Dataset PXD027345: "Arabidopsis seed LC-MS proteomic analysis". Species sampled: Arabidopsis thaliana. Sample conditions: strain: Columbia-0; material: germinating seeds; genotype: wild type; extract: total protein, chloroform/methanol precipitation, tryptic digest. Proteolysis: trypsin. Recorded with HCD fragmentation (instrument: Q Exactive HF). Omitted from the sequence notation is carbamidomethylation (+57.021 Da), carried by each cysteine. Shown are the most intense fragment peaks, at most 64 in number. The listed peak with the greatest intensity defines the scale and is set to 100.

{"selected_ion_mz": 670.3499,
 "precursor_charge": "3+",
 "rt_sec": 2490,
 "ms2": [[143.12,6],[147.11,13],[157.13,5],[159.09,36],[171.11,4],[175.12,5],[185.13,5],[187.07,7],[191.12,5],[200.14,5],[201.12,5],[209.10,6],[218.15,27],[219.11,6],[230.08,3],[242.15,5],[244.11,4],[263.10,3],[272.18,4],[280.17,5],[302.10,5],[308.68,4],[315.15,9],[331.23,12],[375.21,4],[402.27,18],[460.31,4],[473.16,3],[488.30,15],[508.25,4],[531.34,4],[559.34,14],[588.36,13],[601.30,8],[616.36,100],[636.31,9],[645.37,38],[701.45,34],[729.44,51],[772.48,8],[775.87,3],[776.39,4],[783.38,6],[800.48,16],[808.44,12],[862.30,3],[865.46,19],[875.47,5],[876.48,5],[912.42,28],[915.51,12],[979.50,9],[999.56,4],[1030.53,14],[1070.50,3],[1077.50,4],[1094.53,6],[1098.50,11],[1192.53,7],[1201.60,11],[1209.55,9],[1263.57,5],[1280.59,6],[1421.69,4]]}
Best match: RAFIAGIADDNGYGWAIAK
Estimated confidence: 0.99
Modifications: none | Molecular formula: C92H137N25O26 | Monoisotopic mass: 2008.0167 Da | Error: +5.6 ppm | Explained intensity: 85% | Cleavages seen: 16 of 18 | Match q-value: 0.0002 | Measured neutral mass: 2008.028 Da
Labelled peaks:
m/z 143.12: int(GI-CO)
m/z 147.11: y(1)
m/z 157.13: int(IA-CO)
m/z 159.09: imm. W
m/z 171.11: int(GI)
m/z 185.13: int(IA)
m/z 187.07: int(AD)
m/z 191.12: int(AF-CO)
m/z 200.14: y(2)-H2O
m/z 201.12: y(2)-NH3
m/z 218.15: y(2)
m/z 219.11: int(AF)
m/z 230.08: int(DN)
m/z 242.15: int(IAG)
m/z 244.11: int(GW)
m/z 280.17: b(5) 2+
m/z 302.10: int(ADD)
m/z 308.68: b(6) 2+
m/z 315.15: int(GWA)
m/z 331.23: y(3)
m/z 375.21: b(3)
m/z 402.27: y(4)
m/z 460.31: a(4)
m/z 488.30: b(4)
m/z 531.34: a(5)
m/z 559.34: b(5)
m/z 588.36: y(5)
m/z 601.30: b(12) 2+
m/z 616.36: b(6)
m/z 645.37: y(6)
m/z 701.45: a(7)
m/z 729.44: b(7)
m/z 772.48: a(8)
m/z 800.48: b(8)
m/z 808.44: y(7)
m/z 865.46: y(8)
m/z 915.51: b(9)
m/z 979.50: y(9)
m/z 1030.53: b(10)
m/z 1077.50: y(10)-NH3
m/z 1094.53: y(10)
m/z 1192.53: y(11)-NH3
m/z 1201.60: b(12)
m/z 1209.55: y(11)
m/z 1263.57: y(12)-NH3
m/z 1280.59: y(12)
m/z 1421.69: b(14)